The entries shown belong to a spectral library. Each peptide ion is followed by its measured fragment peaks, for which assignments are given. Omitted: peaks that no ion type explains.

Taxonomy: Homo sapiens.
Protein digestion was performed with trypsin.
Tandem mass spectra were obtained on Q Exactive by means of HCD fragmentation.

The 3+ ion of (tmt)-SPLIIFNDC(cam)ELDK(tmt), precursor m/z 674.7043
• 640.424   100 <b(4)+>
• 376.276   63 <y(1)+>
• 527.340   60 <b(3)+>
• 753.509   49 <b(5)+>
• 230.170   47 <whole tag>
• 491.304   44 <y(2)+>
• 120.081   36 <F immonium>
• 604.388   32 <y(3)+>
• 317.203   24 <b(1)+>
• 612.430   19 <a(4)+>
• 499.345   18 <a(3)+>
• 733.431   14 <y(4)+>
• 377.146   12 <FND internal>
• 893.461   8 <y(5)+>
• 900.575   8 <b(6)+>
• 262.119   8 <FN internal>
• 133.043   6 <C(cam) immonium>
• 715.420   6 <y(4)-H2O+>
• 1008.489   5 <y(6)+>
• 230.078   5 <ND internal>
• 290.081   5 <C(cam)E internal>
• 211.145   4 <PL internal>
• 725.513   4 <a(5)+>
• 1122.531   4 <y(7)+>
• 324.228   4 <PLI internal>
• 262.086   4 <C(cam)E-CO internal>
Probability correct: 99%

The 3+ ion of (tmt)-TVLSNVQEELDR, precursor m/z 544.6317
• 430.286   100 <b(2)+>
• 744.446   80 <b(5)+>
• 175.119   64 <y(1)+>
• 630.402   57 <b(4)+>
• 661.315   45 <y(5)+>
• 331.218   43 <b(1)+>
• 789.374   40 <y(6)+>
• 772.347   38 <y(6)-NH3+>
• 612.392   35 <b(4)-H2O+>
• 532.273   30 <y(4)+>
• 230.170   25 <whole tag>
• 403.230   24 <y(3)+>
• 726.435   20 <b(5)-H2O+>
• 716.451   16 <a(5)+>
• 273.119   16 <y(2)-NH3+>
• 241.082   14 <EE-H2O internal>
• 290.145   13 <y(2)+>
• 402.291   13 <a(2)+>
• 643.303   13 <y(5)-H2O+>
• 771.363   13 <y(6)-H2O+>
• 158.092   10 <y(1)-NH3+>
• 386.182   9 <y(6)-H2O++>
• 843.513   7 <b(6)+>
• 514.261   7 <y(4)-H2O+>
• 259.092   7 <EE internal>
• 412.275   7 <b(2)-H2O+>
• 515.376   7 <a(3)+>
• 202.082   6 <SN internal>
• 258.108   6 <QE internal>
• 888.443   6 <y(7)+>
• 303.223   5 <a(1)+>
• 386.204   5 <y(3)-NH3+>
• 602.410   5 <a(4)+>
• 815.517   5 <a(6)+>
• 229.118   4 <LD internal>
• 228.134   3 <VQ internal>
• 231.097   3 <EE-CO internal>
• 240.097   3 <QE-H2O internal>
• 201.123   2 <LS internal>
Probability correct: 99%

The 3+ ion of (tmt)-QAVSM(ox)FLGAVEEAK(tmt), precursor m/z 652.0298
• 762.402   100 <b(5)+>
• 376.276   86 <y(1)+>
• 120.081   85 <F immonium>
• 705.398   84 <y(4)+>
• 447.313   81 <y(2)+>
• 230.170   70 <whole tag>
• 528.335   65 <b(3)+>
• 909.470   60 <b(6)+>
• 576.356   59 <y(3)+>
• 615.366   43 <b(4)+>
• 597.356   38 <b(4)-H2O+>
• 429.266   35 <b(2)+>
• 932.525   32 <y(7)+>
• 804.467   23 <y(5)+>
• 698.405   23 <b(5)-CH4SO+>
• 845.472   19 <b(6)-CH4SO+>
• 358.229   19 <b(1)+>
• 744.392   14 <b(5)-H2O+>
• 229.118   13 <VE internal>
• 687.388   13 <y(4)-H2O+>
• 558.346   11 <y(3)-H2O+>
• 1079.577   11 <b(8)+>
• 1015.578   10 <b(8)-CH4SO+>
• 201.124   10 <VE-CO internal>
• 881.479   9 <a(6)+>
• 171.113   9 <AV internal>
• 1150.614   8 <b(9)+>
• 1022.557   7 <b(7)+>
• 958.556   7 <b(7)-CH4SO+>
• 143.118   6 <AV-CO internal>
• 500.338   6 <a(3)+>
• 1086.612   6 <b(9)-CH4SO+>
• 875.509   5 <y(6)+>
Probability correct: 99%